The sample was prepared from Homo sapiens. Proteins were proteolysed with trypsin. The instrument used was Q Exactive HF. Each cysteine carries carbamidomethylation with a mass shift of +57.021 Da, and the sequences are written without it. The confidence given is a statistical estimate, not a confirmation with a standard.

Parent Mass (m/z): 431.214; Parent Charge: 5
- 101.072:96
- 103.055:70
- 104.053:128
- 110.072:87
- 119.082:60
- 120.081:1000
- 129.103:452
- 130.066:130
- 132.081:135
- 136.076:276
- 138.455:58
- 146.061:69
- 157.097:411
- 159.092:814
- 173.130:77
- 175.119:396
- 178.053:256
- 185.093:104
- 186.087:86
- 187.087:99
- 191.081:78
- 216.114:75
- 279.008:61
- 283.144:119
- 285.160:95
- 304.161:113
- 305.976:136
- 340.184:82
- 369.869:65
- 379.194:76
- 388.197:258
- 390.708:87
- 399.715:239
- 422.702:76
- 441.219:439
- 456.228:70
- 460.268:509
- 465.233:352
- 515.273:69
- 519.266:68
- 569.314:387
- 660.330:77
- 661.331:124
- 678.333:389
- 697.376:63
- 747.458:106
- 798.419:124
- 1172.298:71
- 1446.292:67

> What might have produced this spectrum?
FYKENLGQGWMTQKHER - very strong

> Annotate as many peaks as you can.
101.072 Imm-Q
104.053 Imm-M
110.072 Imm-H
120.081 Imm-F
136.076 Imm-Y
159.092 Imm-W
175.119 y1
186.087 internal-GQ
283.144 a2
285.160 y4++
304.161 y2
340.184 y5-H2O++
390.708 y6-H2O++
399.715 y6++
441.219 y3
456.228 y7-H2O++
465.233 y7++
569.314 y4
697.376 y5
798.419 y6

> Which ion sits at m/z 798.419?
The peak at m/z 798.419 belongs to y6, i.e. the last 6 residues (TQKHER), charge 1+.

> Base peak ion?
Ion: Imm-F. m/z: 120.081. Corresponds to the immonium ion of phenylalanine.

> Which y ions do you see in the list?
y1, y2, y3, y4, y5, y6 and y7.

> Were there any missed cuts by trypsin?
2: after K3 and K14.